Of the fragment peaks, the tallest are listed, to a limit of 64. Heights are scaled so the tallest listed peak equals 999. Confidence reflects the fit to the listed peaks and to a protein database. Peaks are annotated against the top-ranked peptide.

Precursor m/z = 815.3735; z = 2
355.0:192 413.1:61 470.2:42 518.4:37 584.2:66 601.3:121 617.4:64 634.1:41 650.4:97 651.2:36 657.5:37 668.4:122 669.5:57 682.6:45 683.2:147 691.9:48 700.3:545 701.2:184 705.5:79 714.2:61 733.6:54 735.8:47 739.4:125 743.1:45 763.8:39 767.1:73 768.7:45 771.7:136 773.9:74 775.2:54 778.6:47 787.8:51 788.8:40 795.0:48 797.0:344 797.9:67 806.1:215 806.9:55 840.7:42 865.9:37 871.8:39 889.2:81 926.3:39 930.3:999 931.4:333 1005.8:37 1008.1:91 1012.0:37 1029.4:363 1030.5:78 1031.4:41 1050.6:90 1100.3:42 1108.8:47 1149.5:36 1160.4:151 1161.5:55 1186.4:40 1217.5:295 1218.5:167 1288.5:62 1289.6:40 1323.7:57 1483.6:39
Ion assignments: b5 at 413.1, b7-17 at 584.2, b7 at 601.3, y4 at 617.4, b8-17 at 683.2, b8 at 700.3, b8 13C at 701.2, parent-18(2+) at 806.1, y7 at 930.3, y7 13C at 931.4, y8 at 1029.4, y8 13C at 1030.5, y9 or b12 at 1160.4, y10 at 1217.5, y10 13C at 1218.5, y11 at 1288.5, y11 13C at 1289.6, b13 at 1323.7, b14 at 1483.6
ID: AAQAAGMVPDTFYC[Carbamidomethyl]K - 0.99
Molecular formula: C71H108N18O22S2; Theoretical neutral mass: 1628.7327 Da; Error: -0.2 ppm; Backbone bonds with an ion: 7 of 14; Observed mass: 1628.732 Da; Order not shown by the fragments: A1-A4, G6-M7, P9-T11, F12-Y13

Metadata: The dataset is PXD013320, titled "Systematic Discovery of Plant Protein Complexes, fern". The sample was sourced from Ceratopteris richardii. Sample details: run type: fraction series; material: frond extract; extract: native extract, size exclusion chromatography. Digestion was done with trypsin. Acquisition was done on Orbitrap Fusion. Fragments were measured at unit resolution, so match them within 0.5 m/z.